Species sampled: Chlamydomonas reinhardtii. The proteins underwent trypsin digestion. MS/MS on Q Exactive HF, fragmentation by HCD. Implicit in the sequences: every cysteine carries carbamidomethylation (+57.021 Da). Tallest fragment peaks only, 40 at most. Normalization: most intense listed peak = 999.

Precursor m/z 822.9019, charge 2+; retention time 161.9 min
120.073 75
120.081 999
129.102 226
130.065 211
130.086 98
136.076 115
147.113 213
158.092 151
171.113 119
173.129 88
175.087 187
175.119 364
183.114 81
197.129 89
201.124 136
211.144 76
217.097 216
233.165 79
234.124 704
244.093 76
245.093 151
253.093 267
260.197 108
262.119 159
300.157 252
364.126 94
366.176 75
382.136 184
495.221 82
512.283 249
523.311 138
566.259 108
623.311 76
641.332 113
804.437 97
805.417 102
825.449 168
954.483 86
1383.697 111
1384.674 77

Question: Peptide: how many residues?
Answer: Its length is 15 residues.

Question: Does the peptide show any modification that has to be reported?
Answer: No, there is none to report.

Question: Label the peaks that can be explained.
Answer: 147.113 y_1 | 260.197 y_2 | 512.283 y_4 | 641.332 y_5 | 825.449 y_7 | 954.483 y_8 | 262.119 b_2 | 129.102 y_1-H2O | 130.086 y_1-NH3 | 623.311 y_5-H2O | 245.093 b_2-NH3 | 234.124 a_2 | 173.129 int SL-CO | 183.114 int SL-H2O | 201.124 int SL | 253.093 int HD | 364.126 int EHD-H2O | 366.176 int HDL | 382.136 int EHD | 495.221 int IEHD | 120.081 imm(F)

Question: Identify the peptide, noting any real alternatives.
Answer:
1. NFGGDSLEAIEHDLK	99%